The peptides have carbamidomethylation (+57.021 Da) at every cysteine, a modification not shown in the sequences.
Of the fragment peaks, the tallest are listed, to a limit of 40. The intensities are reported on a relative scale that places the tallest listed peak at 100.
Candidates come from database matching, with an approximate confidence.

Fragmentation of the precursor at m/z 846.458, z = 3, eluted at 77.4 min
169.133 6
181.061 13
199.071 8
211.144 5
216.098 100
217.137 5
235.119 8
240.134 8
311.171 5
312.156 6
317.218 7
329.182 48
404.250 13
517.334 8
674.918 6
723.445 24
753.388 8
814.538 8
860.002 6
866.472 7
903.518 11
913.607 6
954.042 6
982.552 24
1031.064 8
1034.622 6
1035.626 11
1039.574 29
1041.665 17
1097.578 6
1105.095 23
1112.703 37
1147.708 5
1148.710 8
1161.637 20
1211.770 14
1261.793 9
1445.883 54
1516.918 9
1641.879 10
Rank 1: SQLMNGTSMAAPHVAGAVALLISGLK (99%)
Modifications: none
Calculated monoisotopic mass: 2536.3505 Da
Intensity explained: 84%
Backbone bonds with an ion: 18 of 25
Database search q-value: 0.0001
Order taken from the database: S1-Q2, M9-A10, G16-A17, A19-L21, G24-K26
Fragment matches: y3 (317.218), y4 (404.250), y5 (517.334), y8 (814.538), y9 (913.607), y11 (1041.665), y12 (1112.703), y13 (1211.770), y14++ (674.918), y15 (1445.883), y15++ (723.445), y16 (1516.918), y18++ (860.002), y19++ (903.518), y20++ (954.042), y21++ (982.552), y22++ (1039.574), y23++ (1105.095), y24++ (1161.637), b2 (216.098), b3 (329.182), y22-NH3++ (1031.064), b2-NH3 (199.071), b3-H2O (311.171), b3-NH3 (312.156), internal PH (235.119), internal AAP (240.134)

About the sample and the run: The sample was taken from Drosophila melanogaster. Conditions of this sample: material: ovary; genotype: transgenic Zucchini-TurboID; treatment: bait: Zucchini-TurboID; extract: streptavidin-enriched biotinylated peptides. For digestion, trypsin was used. Spectra were acquired by HCD fragmentation; the instrument was Orbitrap Eclipse.